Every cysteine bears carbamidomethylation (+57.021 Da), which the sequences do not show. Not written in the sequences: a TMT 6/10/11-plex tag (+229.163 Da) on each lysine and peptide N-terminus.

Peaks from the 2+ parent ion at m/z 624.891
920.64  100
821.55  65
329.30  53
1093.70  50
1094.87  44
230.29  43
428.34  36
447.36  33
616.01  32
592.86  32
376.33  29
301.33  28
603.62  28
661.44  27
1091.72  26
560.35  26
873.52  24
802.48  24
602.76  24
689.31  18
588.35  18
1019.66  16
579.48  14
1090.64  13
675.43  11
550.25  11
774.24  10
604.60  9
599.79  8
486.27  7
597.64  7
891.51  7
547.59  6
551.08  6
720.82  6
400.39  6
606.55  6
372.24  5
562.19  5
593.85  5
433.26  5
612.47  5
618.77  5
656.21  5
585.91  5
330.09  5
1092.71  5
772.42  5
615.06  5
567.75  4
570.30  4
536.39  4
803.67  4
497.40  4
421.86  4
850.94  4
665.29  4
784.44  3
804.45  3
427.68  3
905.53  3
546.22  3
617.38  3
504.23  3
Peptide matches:
* VVCTLAK (very strong, 99%)
Modified residues: only the fixed ones
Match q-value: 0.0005
Neutral mass: 1247.767 Da
Matched peaks: [(376.33, "y1"), (447.36, "y2"), (661.44, "y4"), (821.55, "y5"), (920.64, "y6"), (329.30, "b1"), (428.34, "b2"), (588.35, "b3"), (689.31, "b4"), (802.48, "b5"), (873.52, "b6"), (570.30, "b3-H2O"), (784.44, "b5-H2O"), (301.33, "a1"), (400.39, "a2"), (560.35, "a3 or y3"), (616.01, "parent-H2O²⁺"), (803.67, "b5+i")]

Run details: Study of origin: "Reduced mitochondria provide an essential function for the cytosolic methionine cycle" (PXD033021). Material from Paratrimastix pyriformis was analysed. Sample details: material: cells; tmt channels: differential centrifugation subcellular fractions (LOPIT). The enzyme used for digestion was trypsin. The instrument in this experiment was Orbitrap Fusion; ions were fragmented by CID. Low-resolution MS/MS; allow 0.5 m/z on fragment masses.